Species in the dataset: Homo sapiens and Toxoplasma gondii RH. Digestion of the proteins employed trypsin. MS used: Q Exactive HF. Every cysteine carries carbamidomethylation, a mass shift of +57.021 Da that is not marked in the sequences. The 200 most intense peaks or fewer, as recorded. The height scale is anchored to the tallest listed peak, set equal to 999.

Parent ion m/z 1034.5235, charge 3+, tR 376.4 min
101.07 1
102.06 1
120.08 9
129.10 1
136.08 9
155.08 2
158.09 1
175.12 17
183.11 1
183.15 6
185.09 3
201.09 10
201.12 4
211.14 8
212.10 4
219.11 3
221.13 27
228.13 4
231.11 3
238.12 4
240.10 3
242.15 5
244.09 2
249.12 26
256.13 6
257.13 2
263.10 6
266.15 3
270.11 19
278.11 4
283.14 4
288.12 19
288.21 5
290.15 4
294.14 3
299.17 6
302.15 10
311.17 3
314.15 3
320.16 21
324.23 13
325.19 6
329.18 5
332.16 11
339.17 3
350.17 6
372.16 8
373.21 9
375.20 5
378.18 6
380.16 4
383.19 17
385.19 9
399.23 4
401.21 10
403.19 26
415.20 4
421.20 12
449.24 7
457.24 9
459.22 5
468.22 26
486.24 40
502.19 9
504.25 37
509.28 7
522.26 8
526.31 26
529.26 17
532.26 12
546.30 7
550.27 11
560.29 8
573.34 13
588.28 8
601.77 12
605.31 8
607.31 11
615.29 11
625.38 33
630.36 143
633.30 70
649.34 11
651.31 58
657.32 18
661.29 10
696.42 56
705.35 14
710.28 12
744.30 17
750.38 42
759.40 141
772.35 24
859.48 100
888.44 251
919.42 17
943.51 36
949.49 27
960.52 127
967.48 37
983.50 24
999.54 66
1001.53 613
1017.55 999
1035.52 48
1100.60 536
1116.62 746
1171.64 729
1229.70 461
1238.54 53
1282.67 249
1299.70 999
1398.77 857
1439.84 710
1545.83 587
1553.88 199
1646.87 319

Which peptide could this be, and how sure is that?
AESLQQDFGFDFYNPLLVGTYAVTHLR - secure, 99%

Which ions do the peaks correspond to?
| m/z | ion |
|---|---|
| 101.07 | Imm-Q |
| 102.06 | Imm-E |
| 120.08 | Imm-F |
| 136.08 | Imm-Y |
| 158.09 | y1-NH3 |
| 175.12 | y1 |
| 201.09 | b2 |
| 270.11 | b3-H2O |
| 288.12 | b3 |
| 288.21 | y2 |
| 311.17 | int(SLQ-H2O) |
| 324.23 | int(PLL) |
| 325.19 | int(NPL) |
| 329.18 | int(SLQ) |
| 372.16 | int(QQD) |
| 373.21 | a4 |
| 383.19 | b4-H2O |
| 401.21 | b4 |
| 457.24 | int(SLQQ) |
| 509.28 | y9++ |
| 526.31 | y4 |
| 529.26 | b5 |
| 625.38 | y5 |
| 657.32 | b6 |
| 696.42 | y6 |
| 772.35 | b7 |
| 859.48 | y7 |
| 919.42 | b8 |
| 943.51 | y8-NH3 |
| 960.52 | y8 |
| 999.54 | y9-H2O |
| 1017.55 | y9 |
| 1116.62 | y10 |
| 1229.70 | y11 |
| 1238.54 | b11 |
| 1439.84 | y13 |
| 1553.88 | y14 |
Likely also present: TFATTFVQAVLEEGGLLDR (2+), giving b2 249.12, y2 290.15, b3 320.16, y5 573.34, y6 630.36, y7 759.40, y8 888.44, b9 967.48, y9 1001.53, y10 1100.60, y11 1171.64, y12 1299.70, y13 1398.77, y14 1545.83, y15 1646.87